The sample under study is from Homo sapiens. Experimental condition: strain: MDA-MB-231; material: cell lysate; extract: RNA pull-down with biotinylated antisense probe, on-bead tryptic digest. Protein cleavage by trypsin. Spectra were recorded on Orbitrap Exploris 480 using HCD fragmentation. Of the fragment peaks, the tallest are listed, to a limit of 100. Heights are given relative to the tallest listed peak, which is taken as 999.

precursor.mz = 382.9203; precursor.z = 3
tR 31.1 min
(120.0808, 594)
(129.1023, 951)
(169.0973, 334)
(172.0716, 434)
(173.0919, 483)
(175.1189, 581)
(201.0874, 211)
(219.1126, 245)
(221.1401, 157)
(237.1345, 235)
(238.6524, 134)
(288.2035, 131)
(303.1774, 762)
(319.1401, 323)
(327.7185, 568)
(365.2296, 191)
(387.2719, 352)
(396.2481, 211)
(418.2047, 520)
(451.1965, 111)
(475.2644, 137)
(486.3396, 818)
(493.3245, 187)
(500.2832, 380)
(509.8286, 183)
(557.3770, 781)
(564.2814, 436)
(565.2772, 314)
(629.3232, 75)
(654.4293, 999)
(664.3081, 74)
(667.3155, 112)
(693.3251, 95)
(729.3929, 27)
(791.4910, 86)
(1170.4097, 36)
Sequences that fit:
* KKVHPAVVIR - 99%
Modifications: none; Formula: C53H95N17O11; Monoisotopic mass: 1145.7397 Da; From protein: Large ribosomal subunit protein uL14 (RPL23, P62829); Species: Homo sapiens; Order taken from the database: none
Assignments: 129.1023 = b2^2 | 169.0973 = internal PA | 175.1189 = y1 | 237.1345 = internal VH | 238.6524 = b4-NH3^2 | 288.2035 = y2 | 327.7185 = y6^2 | 365.2296 = internal KVH | 387.2719 = y3 | 396.2481 = y7^2 | 486.3396 = y4 | 493.3245 = b4 | 509.8286 = y9^2 | 557.3770 = y5 | 654.4293 = y6 | 791.4910 = y7